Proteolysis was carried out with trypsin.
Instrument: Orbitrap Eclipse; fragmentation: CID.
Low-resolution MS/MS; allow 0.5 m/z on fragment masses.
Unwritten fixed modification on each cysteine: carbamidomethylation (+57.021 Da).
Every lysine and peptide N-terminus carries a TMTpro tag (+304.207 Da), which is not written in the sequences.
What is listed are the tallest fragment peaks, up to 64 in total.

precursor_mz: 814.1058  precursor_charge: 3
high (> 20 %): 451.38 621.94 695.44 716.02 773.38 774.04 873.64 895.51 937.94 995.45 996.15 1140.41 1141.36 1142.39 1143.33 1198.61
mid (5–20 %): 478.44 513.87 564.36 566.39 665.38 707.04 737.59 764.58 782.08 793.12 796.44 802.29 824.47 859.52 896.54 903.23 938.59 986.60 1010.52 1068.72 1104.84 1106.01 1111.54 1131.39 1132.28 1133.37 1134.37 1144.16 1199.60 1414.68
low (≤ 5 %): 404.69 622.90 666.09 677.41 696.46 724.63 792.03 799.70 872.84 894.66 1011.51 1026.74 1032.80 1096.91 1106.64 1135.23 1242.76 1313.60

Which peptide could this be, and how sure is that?
KAFATDSTDAEEDK
Posterior probability: 99%

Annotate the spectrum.
451.38: y1; 478.44: b3++; 513.87: b4++; 564.36: b5++; 566.39: y2; 621.94: b6++; 665.38: b7++; 677.41: y3-H2O; 695.44: y3; 696.46: y3 M+1; 707.04: b8-H2O++; 716.02: b8++; 737.59: b1; 764.58: b9-H2O++; 773.38: b9++; 824.47: y4; 873.64: b11++; 895.51: y5; 896.54: y5 M+1; 937.94: b12++; 986.60: b13-H2O++; 995.45: b13++; 1010.52: y6; 1011.51: y6 M+1; 1026.74: b4; 1111.54: y7; 1198.61: y8; 1199.60: y8 M+1; 1242.76: b6; 1313.60: y9; 1414.68: y10

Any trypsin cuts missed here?
Missed cleavage count: 1; located after K1.